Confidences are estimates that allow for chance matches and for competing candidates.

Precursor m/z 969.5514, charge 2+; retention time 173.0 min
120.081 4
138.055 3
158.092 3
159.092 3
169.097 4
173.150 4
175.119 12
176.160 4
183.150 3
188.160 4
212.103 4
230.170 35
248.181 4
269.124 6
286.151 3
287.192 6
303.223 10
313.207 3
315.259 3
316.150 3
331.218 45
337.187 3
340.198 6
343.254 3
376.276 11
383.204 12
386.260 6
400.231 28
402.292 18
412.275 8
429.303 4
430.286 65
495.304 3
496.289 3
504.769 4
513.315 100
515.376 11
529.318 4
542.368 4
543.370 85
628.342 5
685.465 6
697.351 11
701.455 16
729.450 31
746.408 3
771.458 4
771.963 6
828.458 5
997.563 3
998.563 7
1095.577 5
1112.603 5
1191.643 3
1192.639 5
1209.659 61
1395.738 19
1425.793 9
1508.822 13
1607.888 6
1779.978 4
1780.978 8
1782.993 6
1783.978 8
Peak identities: 175.119 [y1 +R], 400.231 [y4 +PAG], 513.315 [y5 +I], 628.342 [y6 +D], 828.458 [y8 +SL], 998.563 [y10 +GL], 1112.603 [y11 +N], 1209.659 [y12 +P], 1395.738 [y13 +W], 1508.822 [y14 +L], 1607.888 [y15 +V], 331.218 [b1 +[TMT6plex]-T], 430.286 [b2 +V], 543.370 [b3 +L], 729.450 [b4 +W], 997.563 [b7 +PNG], 1425.793 [b11], 158.092 [y1-NH3], 286.151 [y3-NH3], 383.204 [y4-NH3], 496.289 [y5-NH3], 1095.577 [y11-NH3], 1191.643 [y12-H2O], 1192.639 [y12-NH3], 746.408 [y14-NH3²⁺], 412.275 [b2-H2O], 303.223 [a1], 402.292 [a2], 515.376 [a3], 701.455 [a4], 169.097 [internal-PA], 212.103 [internal-PN], 269.124 [internal-PNG], 316.150 [internal-SLD], 159.092 [Imm-W], 230.170 [tag ion]
Matches:
- [TMT6plex]-TVLWPNGLSLDIPAGR: 0.99
PTMs: a TMT 6/10/11-plex tag on the N-terminus; Precursor mass error: -2.8 ppm; Intensity explained: 83%; Backbone bonds with an ion: 12 of 15; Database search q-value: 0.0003; Protein's organism: Homo sapiens; Order not fixed by the main ion series: S9-L10, P13-G15

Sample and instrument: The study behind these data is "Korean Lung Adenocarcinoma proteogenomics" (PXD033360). Organism: Homo sapiens. Recorded for this sample: material: lung tissue; clinical group: never-smoker lung adenocarcinoma without EGFR or ALK alteration; extract: tryptic peptides, high-pH reversed-phase fraction, global proteome; fraction: 22. Proteins were proteolysed with trypsin. Fragmentation: HCD; instrument: Q Exactive.